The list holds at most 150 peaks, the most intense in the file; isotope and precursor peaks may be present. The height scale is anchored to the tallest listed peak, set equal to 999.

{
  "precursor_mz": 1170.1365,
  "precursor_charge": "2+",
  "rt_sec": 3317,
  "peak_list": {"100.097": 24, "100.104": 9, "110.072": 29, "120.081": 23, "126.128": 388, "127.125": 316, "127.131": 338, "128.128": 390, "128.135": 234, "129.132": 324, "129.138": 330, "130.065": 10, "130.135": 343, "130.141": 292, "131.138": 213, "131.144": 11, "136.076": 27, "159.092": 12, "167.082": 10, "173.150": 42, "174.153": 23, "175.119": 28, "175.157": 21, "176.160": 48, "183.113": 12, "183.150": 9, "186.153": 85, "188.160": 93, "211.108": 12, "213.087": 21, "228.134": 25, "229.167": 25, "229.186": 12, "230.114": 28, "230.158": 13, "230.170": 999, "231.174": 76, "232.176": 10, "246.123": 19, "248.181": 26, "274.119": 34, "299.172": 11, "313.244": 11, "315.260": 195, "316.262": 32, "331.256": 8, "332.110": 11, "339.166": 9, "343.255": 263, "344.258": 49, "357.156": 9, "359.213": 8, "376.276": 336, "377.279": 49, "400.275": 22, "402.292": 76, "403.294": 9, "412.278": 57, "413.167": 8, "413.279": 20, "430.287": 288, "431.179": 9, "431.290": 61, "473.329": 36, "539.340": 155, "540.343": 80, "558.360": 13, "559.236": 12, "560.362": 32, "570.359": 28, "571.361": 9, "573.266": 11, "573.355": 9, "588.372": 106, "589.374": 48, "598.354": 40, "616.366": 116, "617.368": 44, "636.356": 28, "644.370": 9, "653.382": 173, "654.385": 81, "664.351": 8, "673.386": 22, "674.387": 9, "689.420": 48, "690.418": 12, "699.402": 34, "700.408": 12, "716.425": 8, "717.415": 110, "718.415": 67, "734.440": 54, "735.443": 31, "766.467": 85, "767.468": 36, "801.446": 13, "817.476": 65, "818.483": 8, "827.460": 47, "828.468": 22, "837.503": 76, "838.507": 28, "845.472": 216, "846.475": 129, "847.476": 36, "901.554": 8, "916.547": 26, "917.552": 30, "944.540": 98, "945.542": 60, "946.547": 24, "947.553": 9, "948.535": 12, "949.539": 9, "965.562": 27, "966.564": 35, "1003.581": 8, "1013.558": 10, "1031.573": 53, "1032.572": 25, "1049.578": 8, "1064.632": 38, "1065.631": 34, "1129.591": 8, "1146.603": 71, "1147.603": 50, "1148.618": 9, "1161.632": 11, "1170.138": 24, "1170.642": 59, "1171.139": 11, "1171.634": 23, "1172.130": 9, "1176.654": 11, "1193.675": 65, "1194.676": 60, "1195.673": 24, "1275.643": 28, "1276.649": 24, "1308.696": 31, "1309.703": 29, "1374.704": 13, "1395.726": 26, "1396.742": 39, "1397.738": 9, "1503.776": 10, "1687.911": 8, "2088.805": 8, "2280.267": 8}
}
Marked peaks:
tag reporter	126.13
tag reporter	127.13
tag reporter	127.13
tag reporter	128.13
tag reporter	128.14
tag reporter	129.13
tag reporter	129.14
tag reporter	130.14
tag reporter	130.14
tag reporter	131.14
tag reporter	131.14
immonium Y	136.08
immonium W	159.09
int. QV	228.13
int. TQ	230.11
whole tag	230.17
whole tag iso1	231.17
whole tag iso2	232.18
int. SW-CO	246.12
int. SW	274.12
int. VQA	299.17
a1	315.26
a1 iso1	316.26
int. SN[+0.9840]E	332.11
b1	343.26
b1 iso1	344.26
y1	376.28
y1 iso1	377.28
a2	402.29
a2 iso1	403.29
b2-H2O	412.28
b2-H2O iso1	413.28
b2	430.29
int. VSN[+0.9840]E	431.18
b2 iso1	431.29
y2	539.34
y2 iso1	540.34
a3	588.37
a3 iso1	589.37
b3-H2O	598.35
b3	616.37
b3 iso1	617.37
y3-NH3	636.36
y3	653.38
y3 iso1	654.39
a4	689.42
a4 iso1	690.42
b4-H2O	699.40
b4-H2O iso1	700.41
b4	717.42
b4 iso1	718.42
y4	766.47
y4 iso1	767.47
a5	817.48
a5 iso1	818.48
b5-H2O	827.46
b5-H2O iso1	828.47
y5	837.50
y5 iso1	838.51
b5	845.47
b5 iso1	846.48
b5 iso2	847.48
a6	916.55
b6	944.54
b6 iso1	945.54
b6 iso2	946.55
b6 iso3	947.55
y6-NH3	948.54
y6-NH3 iso1	949.54
y6	965.56
a7	1003.58
b7-H2O	1013.56
b7	1031.57
b7 iso1	1032.57
y7	1064.63
y7 iso1	1065.63
b8	1146.60
b8 iso1	1147.60
precursor-NH3^2	1161.63
precursor^2	1170.14
precursor^2 iso1	1170.64
precursor^2 iso2	1171.14
precursor^2 iso3	1171.63
y8-NH3	1176.65
y8	1193.68
y8 iso1	1194.68
y8 iso2	1195.67
b9	1275.64
b9 iso1	1276.65
y9	1308.70
y9 iso1	1309.70
b10	1374.70
y10	1395.73
Match: [+229.1629]-LSWTQVSN[+0.9840]EVQALNYK[+229.1629]
Probability: 0.99
Also possible: -
PTMs: a TMT 6/10/11-plex tag on the N-terminus, deamidation on N8 and a TMT 6/10/11-plex tag on K16; Molecular formula: C100[13C]8H169N23[15N]2O32; Error: +0.4 ppm; Intensity explained: 88%; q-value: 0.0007; Precursor neutral mass: 2338.258 Da; Order not fixed by the main ion series: none

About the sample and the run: Sample: Mus musculus. Conditions of this sample: strain: C57BL/6 background; material: tibialis anterior muscle; health: mixed: healthy and Duchenne muscular dystrophy models; time: 16 weeks of age; multiplexed genotypes: wild type, mdx, mdx52 (3 mice each); fraction: IEF fraction 29. Peptides were produced with trypsin as the protease. The measurements used Q Exactive as the mass spectrometer and HCD for fragmentation.